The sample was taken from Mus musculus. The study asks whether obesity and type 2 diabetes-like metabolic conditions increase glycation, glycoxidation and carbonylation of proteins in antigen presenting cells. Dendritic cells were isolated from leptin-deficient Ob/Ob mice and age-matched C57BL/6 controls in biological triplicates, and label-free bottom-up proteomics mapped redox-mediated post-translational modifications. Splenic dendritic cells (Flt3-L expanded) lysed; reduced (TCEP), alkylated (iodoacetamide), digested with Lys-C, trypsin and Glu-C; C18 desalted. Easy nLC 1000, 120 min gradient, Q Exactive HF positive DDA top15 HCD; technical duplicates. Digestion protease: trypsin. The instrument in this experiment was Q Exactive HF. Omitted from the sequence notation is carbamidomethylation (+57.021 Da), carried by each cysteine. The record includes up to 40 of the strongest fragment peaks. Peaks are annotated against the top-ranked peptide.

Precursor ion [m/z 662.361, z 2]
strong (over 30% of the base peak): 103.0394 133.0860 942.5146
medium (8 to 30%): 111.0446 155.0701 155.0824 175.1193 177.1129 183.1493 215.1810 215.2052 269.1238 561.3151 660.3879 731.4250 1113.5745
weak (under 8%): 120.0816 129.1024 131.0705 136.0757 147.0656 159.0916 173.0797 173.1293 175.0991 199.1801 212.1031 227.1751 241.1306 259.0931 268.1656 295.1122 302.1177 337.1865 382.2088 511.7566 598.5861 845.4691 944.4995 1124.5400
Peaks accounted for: 175.1193 [y1], 561.3151 [y4], 660.3879 [y5], 731.4250 [y6], 845.4691 [y7], 942.5146 [y8], 1113.5745 [y10], 268.1656 [b3], 382.2088 [b4], 183.1493 [a2], 269.1238 [internal PGN], 159.0916 [Imm-W]
Likeliest peptide: LPGNPNAVWTVR
Conf.: firm
Alternatives: none in contention
Calculated monoisotopic mass: 1322.7095 Da
Protein: Splicing factor 3B subunit 3 (Sf3b3, Q921M3)
Residues: 452-463
Cleavage: one end was not made by the enzyme
Residues whose order the peaks leave open: L1-P2, W9-V11